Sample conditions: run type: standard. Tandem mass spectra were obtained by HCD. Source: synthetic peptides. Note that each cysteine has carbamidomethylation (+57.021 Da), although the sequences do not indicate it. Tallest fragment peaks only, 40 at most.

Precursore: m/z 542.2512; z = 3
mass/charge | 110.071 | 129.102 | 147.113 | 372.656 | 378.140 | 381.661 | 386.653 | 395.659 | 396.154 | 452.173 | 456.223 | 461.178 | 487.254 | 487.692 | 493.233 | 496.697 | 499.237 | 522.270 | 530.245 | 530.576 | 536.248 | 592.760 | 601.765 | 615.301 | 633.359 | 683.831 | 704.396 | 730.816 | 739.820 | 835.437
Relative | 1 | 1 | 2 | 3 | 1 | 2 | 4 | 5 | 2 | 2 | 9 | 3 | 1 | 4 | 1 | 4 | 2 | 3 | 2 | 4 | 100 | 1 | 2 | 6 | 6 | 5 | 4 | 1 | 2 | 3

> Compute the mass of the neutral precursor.
M = (m/z − 1.00728) × 3 = 1623.732 Da.

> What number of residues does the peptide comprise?
The peptide has 14 residues.

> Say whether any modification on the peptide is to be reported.
None to report.

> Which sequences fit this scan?
1) EEHGEAHMAPLFEK	99%

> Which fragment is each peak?
536.25 -> precursor-H2O+++; 456.22 -> y12+++; 633.36 -> y5; 615.30 -> y11++; 683.83 -> y12++; 395.66 -> b7++; 386.65 -> b7-H2O++; 496.70 -> b9++; 704.40 -> y6; 487.69 -> b9-H2O++; 835.44 -> y7; 522.27 -> y9++; 461.18 -> b8++; 452.17 -> b8-H2O++; 147.11 -> y1; 739.82 -> b13++; 499.24 -> y13+++; 396.15 -> b3; 601.77 -> b11++; 592.76 -> b11-H2O++; 129.10 -> y1-H2O; 110.07 -> imm. H; 730.82 -> b13-H2O++; 487.25 -> internal-PLFE; 378.14 -> b3-H2O